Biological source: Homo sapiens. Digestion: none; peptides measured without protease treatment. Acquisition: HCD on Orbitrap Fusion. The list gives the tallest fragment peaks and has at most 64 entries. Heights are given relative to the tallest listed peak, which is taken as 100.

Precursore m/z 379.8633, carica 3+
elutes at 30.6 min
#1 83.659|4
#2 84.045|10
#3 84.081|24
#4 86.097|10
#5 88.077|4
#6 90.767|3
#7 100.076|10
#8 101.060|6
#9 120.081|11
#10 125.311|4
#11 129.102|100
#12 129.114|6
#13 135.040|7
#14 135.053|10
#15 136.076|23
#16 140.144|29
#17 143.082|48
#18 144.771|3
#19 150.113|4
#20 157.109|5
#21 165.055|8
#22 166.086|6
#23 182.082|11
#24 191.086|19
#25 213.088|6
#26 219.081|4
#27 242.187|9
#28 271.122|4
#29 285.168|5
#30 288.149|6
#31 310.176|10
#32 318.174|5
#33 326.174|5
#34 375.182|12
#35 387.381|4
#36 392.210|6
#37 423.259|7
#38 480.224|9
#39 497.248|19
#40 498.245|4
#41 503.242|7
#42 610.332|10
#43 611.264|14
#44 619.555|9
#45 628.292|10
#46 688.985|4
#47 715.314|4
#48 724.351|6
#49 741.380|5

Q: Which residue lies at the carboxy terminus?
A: Tyrosine (Y).

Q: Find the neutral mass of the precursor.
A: Taking the proton mass 1.00728 off the m/z and then multiplying by 3 gives 1136.568 Da.

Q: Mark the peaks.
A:
- y1+ +Y, 182.08
- y2+ +K, 310.18
- y3+ +L, 423.26
- y5++ +PD, 318.17
- b2+ +SM, 219.08
- b3+ +R, 375.18
- b4+ +Q, 503.24
- b6+ +PD, 715.31
- a2+, 191.09
- int(PDL), 326.17
- int(RQPD), 497.25
- imm. Q-NH3, 84.05
- imm. K-NH3, 84.08
- imm. L/I, 86.10
- imm. R, 129.11
- imm. Y, 136.08

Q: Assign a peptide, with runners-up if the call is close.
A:
1) SMRQPDLKY (high)

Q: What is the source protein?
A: Zinc finger protein 639 (ZNF639, Q9UID6), residues 44 to 52.

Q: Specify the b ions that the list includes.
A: b2, b3, b4 and b6.

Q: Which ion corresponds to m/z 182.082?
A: Identity of m/z 182.082: y1+ - the last residue (Y), charge 1+.

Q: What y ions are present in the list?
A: y1, y2, y3 and y5.